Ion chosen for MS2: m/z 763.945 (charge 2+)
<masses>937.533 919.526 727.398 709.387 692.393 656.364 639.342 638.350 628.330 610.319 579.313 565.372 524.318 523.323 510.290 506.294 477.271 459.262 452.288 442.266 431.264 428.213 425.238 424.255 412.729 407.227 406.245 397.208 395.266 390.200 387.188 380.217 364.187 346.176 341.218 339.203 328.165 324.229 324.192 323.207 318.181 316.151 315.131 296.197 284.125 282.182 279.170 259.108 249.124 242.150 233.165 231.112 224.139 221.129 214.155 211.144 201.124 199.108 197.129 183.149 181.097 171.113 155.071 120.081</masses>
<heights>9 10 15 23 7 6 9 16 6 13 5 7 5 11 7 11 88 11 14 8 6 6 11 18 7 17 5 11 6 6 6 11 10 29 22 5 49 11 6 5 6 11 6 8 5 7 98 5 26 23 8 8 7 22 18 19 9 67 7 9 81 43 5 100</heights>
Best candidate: QLVTVDAPLIPTFI (confidence 99%)
Calculated monoisotopic mass: 1525.8756 Da
Matched intensity: 83%
Backbone bonds with an ion: 9 of 13
Measured neutral mass: 1525.875 Da
Order taken from the database: Q1-L2, V5-D6, P8-L9, F13-I14
Peak identities: 279.170 -> y2 | 380.217 -> y3 | 477.271 -> y4 | 242.150 -> b2 | 341.218 -> b3 | 442.266 -> b4 | 656.364 -> b6 | 727.398 -> b7 | 937.533 -> b9 | 459.262 -> y4-H2O | 224.139 -> b2-H2O | 323.207 -> b3-H2O | 324.192 -> b3-NH3 | 424.255 -> b4-H2O | 425.238 -> b4-NH3 | 523.323 -> b5-H2O | 638.350 -> b6-H2O | 709.387 -> b7-H2O | 919.526 -> b9-H2O | 214.155 -> a2 | 171.113 -> int. PT-CO | 181.097 -> int. PT-H2O | 183.149 -> int. PL-CO | 199.108 -> int. PT | 201.124 -> int. VT | 211.144 -> int. PL | 221.129 -> int. TF-CO | 231.112 -> int. TF-H2O | 249.124 -> int. TF | 282.182 -> int. APL | 284.125 -> int. DAP | 316.151 -> int. TVD | 324.229 -> int. PLI | 328.165 -> int. PTF-H2O | 346.176 -> int. PTF | 387.188 -> int. TVDA | 395.266 -> int. APLI | 397.208 -> int. DAPL | 120.081 -> imm(F)

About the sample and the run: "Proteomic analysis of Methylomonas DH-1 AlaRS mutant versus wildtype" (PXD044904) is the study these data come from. Species: Methylomonas sp. The sample: strain: DH-1; material: cells; medium: nitrate mineral salts medium with 20% methane. Enzymatic digestion was performed using trypsin. The fragmentation method was HCD, and the measurements were made on Q Exactive Plus.